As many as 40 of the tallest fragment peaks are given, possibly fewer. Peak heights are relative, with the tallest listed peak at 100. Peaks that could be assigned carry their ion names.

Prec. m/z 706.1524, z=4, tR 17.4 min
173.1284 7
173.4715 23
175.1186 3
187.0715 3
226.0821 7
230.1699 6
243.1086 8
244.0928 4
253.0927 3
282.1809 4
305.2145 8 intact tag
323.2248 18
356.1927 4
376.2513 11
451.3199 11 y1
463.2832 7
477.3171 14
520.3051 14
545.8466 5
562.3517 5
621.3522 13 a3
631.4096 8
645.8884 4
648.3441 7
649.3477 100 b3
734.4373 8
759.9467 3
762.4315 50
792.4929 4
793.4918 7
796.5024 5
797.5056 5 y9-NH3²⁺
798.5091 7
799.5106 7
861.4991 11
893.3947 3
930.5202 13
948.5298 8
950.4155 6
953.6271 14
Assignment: [+304.2054]-TDQSFLQSSVQTTPNK[+304.2054]K[+304.2054]
Match confidence: 60%
Other candidates: none close
Measured neutral mass: 2820.580 Da

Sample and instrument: Organism of origin: Saccharomyces cerevisiae. Yeast digests labelled with TMTpro following the SL-TMT protocol; analysed on Orbitrap Fusion/Fusion Lumos by real-time search SPS-MS3 or high-resolution MS2. The proteins had been digested by trypsin. Precursors were fragmented using HCD.